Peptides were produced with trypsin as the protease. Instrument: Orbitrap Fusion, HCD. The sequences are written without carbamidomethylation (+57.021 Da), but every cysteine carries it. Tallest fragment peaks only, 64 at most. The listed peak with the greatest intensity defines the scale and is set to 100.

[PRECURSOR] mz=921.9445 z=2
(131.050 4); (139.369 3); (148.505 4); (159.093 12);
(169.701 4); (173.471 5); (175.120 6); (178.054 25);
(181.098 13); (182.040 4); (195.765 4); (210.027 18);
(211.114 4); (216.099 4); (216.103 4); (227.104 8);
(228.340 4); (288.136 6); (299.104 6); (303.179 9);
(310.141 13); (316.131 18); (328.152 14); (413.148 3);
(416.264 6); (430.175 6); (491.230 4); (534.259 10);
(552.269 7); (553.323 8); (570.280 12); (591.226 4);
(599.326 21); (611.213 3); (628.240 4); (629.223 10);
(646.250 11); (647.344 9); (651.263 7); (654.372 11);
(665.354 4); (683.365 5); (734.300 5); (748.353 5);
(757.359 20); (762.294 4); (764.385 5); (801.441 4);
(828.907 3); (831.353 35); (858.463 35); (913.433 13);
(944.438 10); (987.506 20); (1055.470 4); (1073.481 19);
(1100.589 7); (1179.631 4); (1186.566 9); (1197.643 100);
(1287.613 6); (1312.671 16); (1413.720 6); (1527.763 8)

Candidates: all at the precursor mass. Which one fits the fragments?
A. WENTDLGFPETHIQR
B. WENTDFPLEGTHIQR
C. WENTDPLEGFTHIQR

C, which is WENTDPLEGFTHIQR.

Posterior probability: 99%
Peak annotations: y1 = 175.120; y2 = 303.179; y3 = 416.264; y4 = 553.323; y5 = 654.372; y6 = 801.441; y7 = 858.463; y8 = 987.506; y9 = 1100.589; y10 = 1197.643; y10²⁺ = 599.326; y11 = 1312.671; y12 = 1413.720; y13 = 1527.763; y13²⁺ = 764.385; y14²⁺ = 828.907; b2 = 316.131; b3 = 430.175; b5 = 646.250; y10-H2O = 1179.631; b3-NH3 = 413.148; b5-H2O = 628.240; b5-NH3 = 629.223; a2 = 288.136; precursor-NH3²⁺ = 913.433; int(NT) = 216.099; W immonium = 159.093